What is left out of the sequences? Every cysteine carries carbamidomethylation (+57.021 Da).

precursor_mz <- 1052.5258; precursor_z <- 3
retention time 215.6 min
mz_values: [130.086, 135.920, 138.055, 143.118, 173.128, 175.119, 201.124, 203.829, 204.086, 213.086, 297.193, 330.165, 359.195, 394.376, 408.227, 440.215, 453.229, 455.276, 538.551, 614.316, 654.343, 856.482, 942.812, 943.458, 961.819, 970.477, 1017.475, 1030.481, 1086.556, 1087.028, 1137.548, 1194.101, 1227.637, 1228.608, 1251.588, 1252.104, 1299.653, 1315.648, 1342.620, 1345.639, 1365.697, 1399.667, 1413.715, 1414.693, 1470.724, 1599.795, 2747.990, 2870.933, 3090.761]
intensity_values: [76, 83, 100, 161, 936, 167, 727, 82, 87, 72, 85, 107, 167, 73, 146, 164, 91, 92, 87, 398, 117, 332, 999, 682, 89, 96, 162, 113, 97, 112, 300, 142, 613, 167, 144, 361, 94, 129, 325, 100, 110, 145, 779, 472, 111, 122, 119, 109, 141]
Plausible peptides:
#1 SIEPGGIDITLSSSLSQAGDPITEGNKEPDK, 90%
Calculated monoisotopic mass: 3154.5517 Da
Error: +1.2 ppm
Share of listed intensity explained: 54%
Bonds covered: 13 of 30
Taxon: Homo sapiens
Fragment annotation: 130.086 (y_1-NH3), 173.128 (a_2), 201.124 (b_2), 213.086 (internal DP), 330.165 (b_3), 359.195 (y_3), 440.215 (internal PGGID), 614.316 (y_11^2), 654.343 (b_7), 943.458 (y_18^2), 1017.475 (y_9), 1030.481 (y_20^2), 1087.028 (y_21^2), 1137.548 (y_22^2), 1194.101 (y_23^2), 1227.637 (y_11), 1299.653 (y_25-NH3^2), 1399.667 (y_13), 1413.715 (y_28^2), 1470.724 (y_14)

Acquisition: Source species: Homo sapiens. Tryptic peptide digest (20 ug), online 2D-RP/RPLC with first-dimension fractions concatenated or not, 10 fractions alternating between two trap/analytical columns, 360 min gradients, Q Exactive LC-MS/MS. Sample conditions: fraction: 06. The digest was prepared with trypsin. Peptides were fragmented with HCD.